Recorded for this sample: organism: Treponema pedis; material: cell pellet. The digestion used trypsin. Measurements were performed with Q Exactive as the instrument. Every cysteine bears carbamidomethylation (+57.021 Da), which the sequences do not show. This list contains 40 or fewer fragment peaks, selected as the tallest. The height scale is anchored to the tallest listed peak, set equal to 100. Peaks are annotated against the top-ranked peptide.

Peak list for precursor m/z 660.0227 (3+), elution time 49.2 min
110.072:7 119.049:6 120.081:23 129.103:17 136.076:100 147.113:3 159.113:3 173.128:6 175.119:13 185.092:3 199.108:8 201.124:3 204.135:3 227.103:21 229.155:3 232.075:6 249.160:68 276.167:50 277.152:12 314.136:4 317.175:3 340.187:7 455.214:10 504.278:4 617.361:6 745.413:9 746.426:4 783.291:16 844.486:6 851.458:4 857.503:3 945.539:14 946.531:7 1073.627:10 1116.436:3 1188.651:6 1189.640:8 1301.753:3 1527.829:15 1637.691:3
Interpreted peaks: 175.119 (y_1); 276.167 (y_2); 504.278 (y_4); 617.361 (y_5); 745.413 (y_6); 844.486 (y_7); 945.539 (y_8); 1073.627 (y_9); 1188.651 (y_10); 1301.753 (y_11); 1527.829 (y_13); 851.458 (y_15²⁺); 277.152 (b_2); 249.160 (a_2); 173.128 (int. IS-CO); 185.092 (int. SP); 199.108 (int. PE-CO); 201.124 (int. IS); 227.103 (int. PE); 314.136 (int. SPE); 340.187 (int. PEL); 455.214 (int. PELD); 136.076 (immonium Y)
Proposed peptide: YISSPELDKTVQIIDTR
Assignment confidence: 0.99
Lower-ranked matches: none close
Modifications: none
Elemental formula: C87H144N22O30
Explained intensity: 77%
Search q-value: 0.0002
Source protein: Rhodanese domain-containing protein (TPE_1769, S6A0L5)
Precursor neutral mass: 1977.046 Da